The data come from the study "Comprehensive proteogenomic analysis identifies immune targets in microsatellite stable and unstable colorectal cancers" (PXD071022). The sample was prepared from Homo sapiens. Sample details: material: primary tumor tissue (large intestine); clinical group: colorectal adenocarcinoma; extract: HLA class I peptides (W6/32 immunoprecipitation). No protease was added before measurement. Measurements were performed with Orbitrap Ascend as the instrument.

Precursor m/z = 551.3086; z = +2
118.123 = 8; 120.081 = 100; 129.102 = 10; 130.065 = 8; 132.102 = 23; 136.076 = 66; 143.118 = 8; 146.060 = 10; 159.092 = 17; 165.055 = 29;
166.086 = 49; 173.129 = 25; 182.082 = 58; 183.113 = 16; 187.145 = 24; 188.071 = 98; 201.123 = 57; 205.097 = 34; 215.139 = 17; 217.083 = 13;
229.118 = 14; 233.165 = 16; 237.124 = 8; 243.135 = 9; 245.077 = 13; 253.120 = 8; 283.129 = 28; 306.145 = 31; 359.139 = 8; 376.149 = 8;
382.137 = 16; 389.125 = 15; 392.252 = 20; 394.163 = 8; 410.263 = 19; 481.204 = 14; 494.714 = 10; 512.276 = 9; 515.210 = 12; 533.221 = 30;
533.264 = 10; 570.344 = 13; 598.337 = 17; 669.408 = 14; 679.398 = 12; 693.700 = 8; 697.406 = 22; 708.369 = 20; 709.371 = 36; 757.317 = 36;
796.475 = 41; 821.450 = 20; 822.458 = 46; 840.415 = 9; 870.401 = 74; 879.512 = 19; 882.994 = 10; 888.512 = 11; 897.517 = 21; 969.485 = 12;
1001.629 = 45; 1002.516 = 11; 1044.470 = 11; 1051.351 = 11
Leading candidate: TLVHFVVTW, probability 99%
Modifications: none; Molecular formula: C55H80N12O12; Error: +0.7 ppm; Share of listed intensity explained: 26%; Backbone bonds with an ion: 5 of 8; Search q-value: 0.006; Organism: Homo sapiens; Measured neutral mass: 1100.603 Da; Stretches of unproven order: T1-L2, V3-F5
Peak annotations:
118.123 = 8 [n/a]; 120.081 = 100 [immonium F]; 129.102 = 10 [n/a]; 130.065 = 8 [n/a]; 132.102 = 23 [n/a]; 136.076 = 66 [n/a]; 143.118 = 8 [n/a]; 146.060 = 10 [n/a]; 159.092 = 17 [immonium W]; 165.055 = 29 [n/a];
166.086 = 49 [n/a]; 173.129 = 25 [n/a]; 182.082 = 58 [n/a]; 183.113 = 16 [n/a]; 187.145 = 24 [a2]; 188.071 = 98 [n/a]; 201.123 = 57 [n/a]; 205.097 = 34 [y1]; 215.139 = 17 [b2]; 217.083 = 13 [n/a];
229.118 = 14 [n/a]; 233.165 = 16 [n/a]; 237.124 = 8 [n/a]; 243.135 = 9 [n/a]; 245.077 = 13 [n/a]; 253.120 = 8 [n/a]; 283.129 = 28 [n/a]; 306.145 = 31 [y2]; 359.139 = 8 [n/a]; 376.149 = 8 [n/a];
382.137 = 16 [n/a]; 389.125 = 15 [n/a]; 392.252 = 20 [n/a]; 394.163 = 8 [n/a]; 410.263 = 19 [n/a]; 481.204 = 14 [n/a]; 494.714 = 10 [n/a]; 512.276 = 9 [n/a]; 515.210 = 12 [n/a]; 533.221 = 30 [n/a];
533.264 = 10 [n/a]; 570.344 = 13 [a5]; 598.337 = 17 [b5]; 669.408 = 14 [a6]; 679.398 = 12 [b6-H2O]; 693.700 = 8 [n/a]; 697.406 = 22 [b6]; 708.369 = 20 [n/a]; 709.371 = 36 [n/a]; 757.317 = 36 [n/a];
796.475 = 41 [b7]; 821.450 = 20 [n/a]; 822.458 = 46 [n/a]; 840.415 = 9 [n/a]; 870.401 = 74 [n/a]; 879.512 = 19 [b8-H2O]; 882.994 = 10 [n/a]; 888.512 = 11 [n/a]; 897.517 = 21 [b8]; 969.485 = 12 [n/a];
1001.629 = 45 [n/a]; 1002.516 = 11 [n/a]; 1044.470 = 11 [n/a]; 1051.351 = 11 [n/a]